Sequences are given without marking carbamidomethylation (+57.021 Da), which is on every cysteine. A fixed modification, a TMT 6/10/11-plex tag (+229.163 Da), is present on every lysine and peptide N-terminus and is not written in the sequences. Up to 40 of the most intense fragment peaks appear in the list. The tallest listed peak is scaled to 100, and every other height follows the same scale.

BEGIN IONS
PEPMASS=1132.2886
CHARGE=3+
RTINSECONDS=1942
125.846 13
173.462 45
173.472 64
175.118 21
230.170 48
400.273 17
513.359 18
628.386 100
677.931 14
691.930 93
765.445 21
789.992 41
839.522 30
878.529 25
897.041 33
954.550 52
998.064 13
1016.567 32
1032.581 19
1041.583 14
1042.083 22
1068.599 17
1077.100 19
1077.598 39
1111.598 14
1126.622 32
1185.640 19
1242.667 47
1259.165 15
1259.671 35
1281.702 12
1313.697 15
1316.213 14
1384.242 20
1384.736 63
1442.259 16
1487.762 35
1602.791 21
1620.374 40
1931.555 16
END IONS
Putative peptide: GLLDHIFKPVVDDSSAPETTLGQVLER
ID confidence: almost certain, 99%
Modifications: only the fixed ones; Molecular formula: C146[13C]8H250N36[15N]2O47; Explained intensity: 80%; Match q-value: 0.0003; Neutral mass: 3393.844 Da; Order not fixed by the main ion series: G1-L2, P9-V10, P17-E18, T19-E26
What each peak is:
y1	175.12
intact tag	230.17
b2	400.27
b3	513.36
b4	628.39
b8^2	691.93
b5	765.45
b10^2	789.99
b11^2	839.52
b6	878.53
b12^2	897.04
b13^2	954.55
b14^2	998.06
y9	1016.57
b15-H2O^2	1032.58
b15^2	1041.58
b15^2 isotope	1042.08
b16-NH3^2	1068.60
b16^2	1077.10
b16^2 isotope	1077.60
prec-NH3^3	1126.62
y20^2	1185.64
y11	1242.67
y21^2	1259.17
y21^2 isotope	1259.67
y12	1313.70
y23^2	1384.24
y23^2 isotope	1384.74
y14	1487.76
y15	1602.79

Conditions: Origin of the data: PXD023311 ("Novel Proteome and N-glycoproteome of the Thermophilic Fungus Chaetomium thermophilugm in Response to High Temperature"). The sample analysed here came from Thermochaetoides thermophila. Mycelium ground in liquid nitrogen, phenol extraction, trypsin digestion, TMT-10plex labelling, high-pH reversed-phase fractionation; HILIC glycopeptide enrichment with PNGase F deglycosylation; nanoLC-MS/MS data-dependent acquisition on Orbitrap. Experimental condition: strain: CGMCC 3.17990; material: mycelium; medium: CCM medium; time: 3 days growth; temperature: 30, 50 and 55 °C mixed in one TMT set; fraction: 6. Digestion enzyme: trypsin. Acquisition details: instrument Q Exactive Plus, fragmentation HCD.